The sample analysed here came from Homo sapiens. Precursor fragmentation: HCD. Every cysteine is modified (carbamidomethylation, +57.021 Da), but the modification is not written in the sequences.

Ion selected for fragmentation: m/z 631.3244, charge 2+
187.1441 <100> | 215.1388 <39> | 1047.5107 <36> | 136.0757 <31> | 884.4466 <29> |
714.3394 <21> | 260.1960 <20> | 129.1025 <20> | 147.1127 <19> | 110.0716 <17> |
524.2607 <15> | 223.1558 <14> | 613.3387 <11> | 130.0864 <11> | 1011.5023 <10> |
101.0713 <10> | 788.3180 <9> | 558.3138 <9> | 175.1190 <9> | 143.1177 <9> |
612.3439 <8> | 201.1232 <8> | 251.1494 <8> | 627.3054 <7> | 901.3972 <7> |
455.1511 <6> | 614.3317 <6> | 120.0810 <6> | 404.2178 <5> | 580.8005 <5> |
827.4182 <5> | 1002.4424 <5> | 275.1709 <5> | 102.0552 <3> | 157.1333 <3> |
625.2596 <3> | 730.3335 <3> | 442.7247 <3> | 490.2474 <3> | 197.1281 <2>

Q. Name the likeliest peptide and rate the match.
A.
- TLYGISHDDLK: secure

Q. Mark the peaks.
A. 110.07 Imm-H | 129.10 y1-H2O | 130.09 y1-NH3 | 136.08 Imm-Y | 147.11 y1 | 187.14 a2 | 197.13 b2-H2O | 201.12 internal-IS | 215.14 b2 | 260.20 y2 | 442.72 y8++ | 455.15 internal-SHDD | 490.25 y4 | 524.26 y9++ | 580.80 y10++ | 627.31 y5 | 714.34 y6 | 827.42 y7 | 884.45 y8 | 1002.44 b9 | 1047.51 y9